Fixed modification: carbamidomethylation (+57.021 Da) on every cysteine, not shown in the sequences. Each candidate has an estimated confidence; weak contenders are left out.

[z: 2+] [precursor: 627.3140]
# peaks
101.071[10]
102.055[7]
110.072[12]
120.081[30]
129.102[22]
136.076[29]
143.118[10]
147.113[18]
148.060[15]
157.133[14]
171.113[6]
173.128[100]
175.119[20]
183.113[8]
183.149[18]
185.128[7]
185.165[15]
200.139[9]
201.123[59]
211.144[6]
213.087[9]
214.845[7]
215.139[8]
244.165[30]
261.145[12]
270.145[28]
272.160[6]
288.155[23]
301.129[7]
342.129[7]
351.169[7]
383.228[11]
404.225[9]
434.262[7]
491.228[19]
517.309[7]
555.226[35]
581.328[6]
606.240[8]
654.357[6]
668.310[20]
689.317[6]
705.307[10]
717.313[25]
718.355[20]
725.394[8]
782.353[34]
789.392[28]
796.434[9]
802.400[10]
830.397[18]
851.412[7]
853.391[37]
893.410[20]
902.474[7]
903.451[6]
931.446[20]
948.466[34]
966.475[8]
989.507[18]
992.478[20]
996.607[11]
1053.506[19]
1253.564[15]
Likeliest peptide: SLSLANLGM(+15.99)M(+15.99)GK
Estimated confidence: high
PTMs: oxidation on M9 and oxidation on M10 | Precursor error: -1.7 ppm | Cleavages seen: 8 of 11 | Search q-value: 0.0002 | Protein: F-box/LRR-repeat protein 18 (FBXL18, Q96ME1) | Organism: Homo sapiens | Order taken from the database: S1-L2, G8-M9, M10-G11
Peak identities: y1-H2O (129.102) | y1 (147.113) | a2 (173.128) | b2-H2O (183.113) | b2 (201.123) | b3-H2O (270.145) | internal-SLA (272.160) | b3 (288.155) | y3 (351.169) | b4-H2O (383.228) | y5-CH4SO (491.228) | y5 (555.226) | y6 (668.310) | y7-CH4SO (718.355) | y7 (782.353) | y8-CH4SO (789.392) | y8 (853.391) | y9-CH4SO (902.474) | y9 (966.475) | y10-CH4SO (989.507) | y10 (1053.506)

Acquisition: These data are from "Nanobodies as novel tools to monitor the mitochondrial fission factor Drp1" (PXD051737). Species: Homo sapiens. Experimental condition: strain: U2OS; material: cell lysate pull-down (bound fraction); extract: nanotrap immunoprecipitation. For digestion, trypsin was used. Run on Q Exactive HF. Fragment m/z values are singly charged equivalents where a charge could be assigned, and as recorded otherwise.